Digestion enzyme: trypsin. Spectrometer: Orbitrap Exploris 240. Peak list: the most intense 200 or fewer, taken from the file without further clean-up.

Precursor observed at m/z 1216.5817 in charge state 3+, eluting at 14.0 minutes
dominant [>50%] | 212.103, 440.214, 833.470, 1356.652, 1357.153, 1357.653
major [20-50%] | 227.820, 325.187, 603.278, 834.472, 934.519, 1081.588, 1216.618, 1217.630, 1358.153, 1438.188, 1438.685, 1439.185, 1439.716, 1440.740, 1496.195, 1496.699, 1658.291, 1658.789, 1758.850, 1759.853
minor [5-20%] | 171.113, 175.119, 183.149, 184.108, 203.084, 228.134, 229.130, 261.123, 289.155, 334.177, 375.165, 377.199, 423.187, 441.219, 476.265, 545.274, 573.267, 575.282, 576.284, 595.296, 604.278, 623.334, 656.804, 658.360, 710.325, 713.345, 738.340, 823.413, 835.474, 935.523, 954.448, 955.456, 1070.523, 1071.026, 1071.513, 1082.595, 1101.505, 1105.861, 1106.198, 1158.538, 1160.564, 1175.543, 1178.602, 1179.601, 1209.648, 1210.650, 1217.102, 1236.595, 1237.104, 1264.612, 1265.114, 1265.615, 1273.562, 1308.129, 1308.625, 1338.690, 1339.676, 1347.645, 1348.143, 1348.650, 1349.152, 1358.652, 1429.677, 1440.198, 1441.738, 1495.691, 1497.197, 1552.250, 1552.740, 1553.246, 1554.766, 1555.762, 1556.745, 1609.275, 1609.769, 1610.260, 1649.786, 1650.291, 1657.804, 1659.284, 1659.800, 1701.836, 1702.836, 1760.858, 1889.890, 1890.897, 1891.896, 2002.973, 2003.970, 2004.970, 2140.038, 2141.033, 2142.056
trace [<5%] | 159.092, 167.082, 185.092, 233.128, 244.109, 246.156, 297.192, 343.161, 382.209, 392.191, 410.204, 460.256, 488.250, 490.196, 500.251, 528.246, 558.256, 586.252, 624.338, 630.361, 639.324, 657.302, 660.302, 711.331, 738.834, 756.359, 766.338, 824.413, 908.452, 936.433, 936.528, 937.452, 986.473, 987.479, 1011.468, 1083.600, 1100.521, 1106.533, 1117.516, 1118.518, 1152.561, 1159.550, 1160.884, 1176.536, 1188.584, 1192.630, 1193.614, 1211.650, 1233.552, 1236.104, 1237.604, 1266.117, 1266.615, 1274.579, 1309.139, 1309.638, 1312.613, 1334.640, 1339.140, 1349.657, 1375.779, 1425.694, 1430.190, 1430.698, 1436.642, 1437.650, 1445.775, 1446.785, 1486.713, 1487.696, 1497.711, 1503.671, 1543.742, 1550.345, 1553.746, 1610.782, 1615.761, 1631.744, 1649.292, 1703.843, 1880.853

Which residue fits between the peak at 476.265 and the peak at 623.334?
They sit 147.069 apart, and that matches phenylalanine (F) (residue mass 147.068).

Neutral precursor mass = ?
In daltons, 3646.723, from (m/z − 1.00728) × 3.

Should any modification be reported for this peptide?
No reportable modification.

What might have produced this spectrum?
GIYPNLDYPSGPAYHLMGFDTEQFTPIFVMAR (almost certain, 99%)

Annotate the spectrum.
y24++ M+1 = 1357.153; y24++ M+2 = 1357.653; y7+ = 833.470; y24++ = 1356.652; internal PNLD = 440.214; internal PN = 212.103; y25++ M+1 = 1438.685; y24++ M+3 = 1358.153; y25++ M+2 = 1439.185; internal PNLDY = 603.278; y26++ M+1 = 1496.195; y8+ = 934.519; b16+ M+1 = 1759.853; y7+ M+1 = 834.472; y9+ = 1081.588; internal PNL = 325.187; y26++ M+2 = 1496.699; b16+ = 1758.850; y25++ = 1438.188; b17+ M+1 = 1890.897; b17+ = 1889.890; y10+ = 1209.648; y13+ = 1554.766; y10+ M+1 = 1210.650; y1+ = 175.119; y13+ M+1 = 1555.762; y9+ M+1 = 1082.595; y8+ M+1 = 935.523; b16+ M+2 = 1760.858; y11+ = 1338.690; b17+ M+2 = 1891.896; y26++ M+3 = 1497.197; y5+ = 623.334; y27++ M+1 = 1552.740; internal MA = 203.084; y22++ M+1 = 1265.114; y24-NH3++ = 1348.143; y24-NH3++ M+1 = 1348.650; y28++ M+1 = 1609.769; y21++ M+1 = 1236.595; y17+ M+1 = 2003.970; y22++ M+2 = 1265.615; y27++ M+2 = 1553.246; y23++ M+1 = 1308.625; y18+ M+1 = 2141.033; y26++ = 1495.691; internal PNLDY M+1 = 604.278; y25-NH3++ = 1429.677; y3+ = 377.199; y22++ = 1264.612; y17+ = 2002.973; y18++ = 1070.523; b3+ = 334.177; internal PNLD M+1 = 441.219; internal PSGPAY = 573.267; y28++ M+2 = 1610.260; y4+ = 476.265; b2+ = 171.113; internal NL = 228.134; internal PN-CO = 184.108; y21++ M+2 = 1237.104; b5+ = 545.274; y14+ M+1 = 1702.836; internal YPN = 375.165; y18+ = 2140.038; b6+ = 658.360; y17+ M+2 = 2004.970; y14+ = 1701.836; y24-NH3++ M+2 = 1349.152; y18++ M+1 = 1071.026; y27++ = 1552.250; y2-NH3+ = 229.130; internal PAYHLM = 713.345; y23++ = 1308.129; internal YP = 261.123; y7+ M+2 = 835.474; y24-H2O++ = 1347.645; y28++ = 1609.275; b5-NH3+ = 528.246; y21++ = 1236.104; y2+ = 246.156; y23++ M+2 = 1309.139; y23++ M+3 = 1309.638; y21++ M+3 = 1237.604; y9+ M+2 = 1083.600; y25-NH3++ M+2 = 1430.698; y10+ M+2 = 1211.650; y10-NH3+ = 1192.630; internal IYPN = 488.250; y8+ M+2 = 936.528; y25-NH3++ M+1 = 1430.190; y22++ M+3 = 1266.117; y24-NH3++ M+3 = 1349.657; a6+ = 630.361; internal YP-CO = 233.128; internal NLD = 343.161; y27++ M+3 = 1553.746; internal PSGPA = 410.204; y14+ M+2 = 1703.843; internal PS-H2O = 167.082; internal PS = 185.092; y5+ M+1 = 624.338; b7-NH3+ = 756.359

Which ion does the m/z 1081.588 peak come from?
You are looking at y9+ at m/z 1081.588, which corresponds to the last 9 residues (FTPIFVMAR), charge 1+.